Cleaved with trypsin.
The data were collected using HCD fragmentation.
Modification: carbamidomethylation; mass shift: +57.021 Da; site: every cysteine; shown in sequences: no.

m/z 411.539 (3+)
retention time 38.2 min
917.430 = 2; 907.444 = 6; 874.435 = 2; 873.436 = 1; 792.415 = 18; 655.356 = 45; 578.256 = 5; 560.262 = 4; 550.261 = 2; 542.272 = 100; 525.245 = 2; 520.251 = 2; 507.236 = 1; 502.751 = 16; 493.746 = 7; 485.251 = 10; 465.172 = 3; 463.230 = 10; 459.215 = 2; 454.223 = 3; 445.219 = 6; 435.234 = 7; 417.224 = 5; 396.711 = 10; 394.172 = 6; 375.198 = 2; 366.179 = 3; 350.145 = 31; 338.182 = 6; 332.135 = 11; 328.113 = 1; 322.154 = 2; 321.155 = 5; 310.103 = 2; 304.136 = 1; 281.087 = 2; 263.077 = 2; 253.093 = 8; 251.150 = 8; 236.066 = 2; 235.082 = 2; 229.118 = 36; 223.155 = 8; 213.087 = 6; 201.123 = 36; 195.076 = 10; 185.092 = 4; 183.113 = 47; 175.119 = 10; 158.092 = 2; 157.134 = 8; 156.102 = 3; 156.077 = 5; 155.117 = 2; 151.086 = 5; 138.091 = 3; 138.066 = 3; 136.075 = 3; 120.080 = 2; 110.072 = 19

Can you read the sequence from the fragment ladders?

The 3+ precursor ion, m/z 411.539, has neutral mass 1231.595 Da.

y-ion series, C-terminus onward, starting at 19.018 (water plus a proton):
y1 175.119: +156.101 = R
y2 338.182: +163.063 = Y
y3 485.251: +147.069 = F
y4 542.272: +57.021 = G
y5 655.356: +113.084 = L/I
y6 792.415: +137.059 = H
y7 907.444: +115.029 = D
Spacing between the final y ion and MH+: 325.16 = an unassigned stretch

b fragments, read from the N-terminus, starting with one proton (1.007):
b2 229.118: +228.111 = a gap, perhaps D + L/I, or E + V, or M + P
b ion 578.256: +349.138 = a gap, perhaps W + Y

From b 229.118, y 907.444 and the neutral mass: 97.05 = P

From these steps alone: <228.111>PDHLGFYR. L = Leu or Ile.

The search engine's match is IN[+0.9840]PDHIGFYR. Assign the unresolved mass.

228.111 Da is IN[+0.9840], whose residues add up to 228.111.
Whole peptide: calculated 1231.599 Da, measured 1231.595.

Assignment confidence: firm
Peak assignments: 110.072 [immonium H], 120.080 [immonium F], 136.075 [immonium Y], 158.092 [y1-NH3+], 175.119 [y1+], 185.092 [int N[+0.9840]P-CO], 201.123 [a2+], 213.087 [int N[+0.9840]P], 223.155 [int HI-CO], 229.118 [b2+], 251.150 [int HI], 253.093 [int DH], 321.155 [y2-NH3+], 328.113 [int N[+0.9840]PD], 338.182 [y2+], 350.145 [int PDH], 366.179 [int DHI], 396.711 [y6++], 445.219 [y7-H2O++], 454.223 [y7++], 463.230 [int PDHI], 465.172 [int N[+0.9840]PDH], 485.251 [y3+], 493.746 [y8-H2O++], 502.751 [y8++], 520.251 [int PDHIG], 525.245 [y4-NH3+], 542.272 [y4+], 550.261 [a5+], 560.262 [y9++], 578.256 [b5+], 655.356 [y5+], 792.415 [y6+], 907.444 [y7+]